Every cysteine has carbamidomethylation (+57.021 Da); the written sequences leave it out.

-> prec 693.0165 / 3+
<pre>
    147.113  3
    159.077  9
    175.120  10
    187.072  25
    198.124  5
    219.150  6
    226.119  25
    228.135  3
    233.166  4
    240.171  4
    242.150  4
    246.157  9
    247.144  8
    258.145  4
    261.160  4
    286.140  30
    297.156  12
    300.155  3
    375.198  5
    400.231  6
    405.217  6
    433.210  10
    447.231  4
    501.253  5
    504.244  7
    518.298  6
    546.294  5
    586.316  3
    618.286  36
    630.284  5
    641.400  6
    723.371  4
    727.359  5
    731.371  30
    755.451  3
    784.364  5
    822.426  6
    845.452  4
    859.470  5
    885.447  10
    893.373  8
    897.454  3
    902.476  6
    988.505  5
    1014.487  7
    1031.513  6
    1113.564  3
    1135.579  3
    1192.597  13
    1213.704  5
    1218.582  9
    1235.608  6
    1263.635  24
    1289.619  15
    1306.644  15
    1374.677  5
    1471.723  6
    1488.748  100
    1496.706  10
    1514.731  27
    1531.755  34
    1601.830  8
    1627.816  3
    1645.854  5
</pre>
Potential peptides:
* GEVFLPQAGFEK[+43.0058]INEEAR, 0.85
Calculated monoisotopic mass: 2076.0276 Da; Share of listed intensity explained: 59%; Cleavages seen: 14 of 17; Taxon: Enterobacter cloacae
Matched peaks:
* 175.120 = y(1)
* 246.157 = y(2)
* 375.198 = y(3)
* 504.244 = y(4)
* 618.286 = y(5)
* 731.371 = y(6)
* 902.476 = y(7)
* 1031.513 = y(8)
* 1235.608 = y(10)
* 1306.644 = y(11)
* 1531.755 = y(13)
* 187.072 = b(2)
* 286.140 = b(3)
* 433.210 = b(4)
* 546.294 = b(5)
* 885.447 = y(7)-17
* 1014.487 = y(8)-17
* 1218.582 = y(10)-17
* 1289.619 = y(11)-17
* 1514.731 = y(13)-17
* 1627.816 = y(14)-17
* 159.077 = a(2)
* 258.145 = a(3)
* 405.217 = a(4)
* 518.298 = a(5)
* 198.124 = int PQ-28
* 219.150 = int VF-28
* 226.119 = int PQ
* 228.135 = int IN
* 233.166 = int FL-28
* 247.144 = int VF
* 261.160 = int FL
* 297.156 = int PQA

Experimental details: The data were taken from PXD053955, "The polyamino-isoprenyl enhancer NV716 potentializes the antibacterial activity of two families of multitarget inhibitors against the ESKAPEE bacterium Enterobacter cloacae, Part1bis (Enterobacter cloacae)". The sample was sourced from Enterobacter cloacae. Conditions of this sample: strain: ATCC 23355; material: cell lysate; extract: streptavidin enrichment of click-labelled proteins. Proteins were proteolysed with trypsin. The mass spectrometer was Q Exactive Plus. The peak lists were processed by MaxQuant, which moves fragments of known charge to their 1+ m/z.